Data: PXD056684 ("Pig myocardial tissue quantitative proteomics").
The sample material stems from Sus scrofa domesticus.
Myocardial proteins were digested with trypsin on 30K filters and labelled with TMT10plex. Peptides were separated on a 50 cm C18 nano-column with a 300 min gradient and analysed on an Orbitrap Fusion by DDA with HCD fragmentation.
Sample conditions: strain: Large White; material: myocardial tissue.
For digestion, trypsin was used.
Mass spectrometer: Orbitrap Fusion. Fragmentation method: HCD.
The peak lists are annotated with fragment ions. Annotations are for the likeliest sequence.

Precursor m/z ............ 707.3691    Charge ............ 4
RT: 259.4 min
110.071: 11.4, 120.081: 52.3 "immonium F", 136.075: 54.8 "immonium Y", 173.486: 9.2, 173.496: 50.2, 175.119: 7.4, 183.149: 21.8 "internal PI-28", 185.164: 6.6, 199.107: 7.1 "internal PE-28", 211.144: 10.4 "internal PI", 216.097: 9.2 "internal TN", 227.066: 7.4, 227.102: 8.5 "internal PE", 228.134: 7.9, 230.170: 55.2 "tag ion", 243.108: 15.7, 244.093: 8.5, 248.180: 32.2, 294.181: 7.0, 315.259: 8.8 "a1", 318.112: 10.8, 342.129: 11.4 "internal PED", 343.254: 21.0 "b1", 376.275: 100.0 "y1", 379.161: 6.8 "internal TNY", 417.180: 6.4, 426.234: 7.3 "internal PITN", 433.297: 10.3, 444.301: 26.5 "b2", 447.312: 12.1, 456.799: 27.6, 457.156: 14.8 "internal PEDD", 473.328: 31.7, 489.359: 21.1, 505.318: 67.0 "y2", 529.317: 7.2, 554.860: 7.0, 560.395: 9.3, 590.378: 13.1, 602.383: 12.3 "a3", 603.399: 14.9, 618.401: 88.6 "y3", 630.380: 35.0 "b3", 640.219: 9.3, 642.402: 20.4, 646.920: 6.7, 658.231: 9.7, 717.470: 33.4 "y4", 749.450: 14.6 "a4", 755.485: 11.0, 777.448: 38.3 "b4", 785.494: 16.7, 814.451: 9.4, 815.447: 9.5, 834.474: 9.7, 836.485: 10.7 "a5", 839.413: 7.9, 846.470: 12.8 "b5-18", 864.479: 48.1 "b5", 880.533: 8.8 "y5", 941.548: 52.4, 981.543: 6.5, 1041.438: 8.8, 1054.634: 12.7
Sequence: [TMT6plex]-LTWFSPEDDGGSPITNYVIEK[TMT6plex]
Reliability: very high, 99%
Also possible: nothing close
Mods: a TMT 6/10/11-plex tag on the N-terminus and a TMT 6/10/11-plex tag on K21; Monoisotopic mass: 2825.4529 Da; Mass error: -2.0 ppm; Backbone bonds with an ion: 10 of 20; Neutral mass: 2825.447 Da; Order not fixed by the main ion series: P6-N16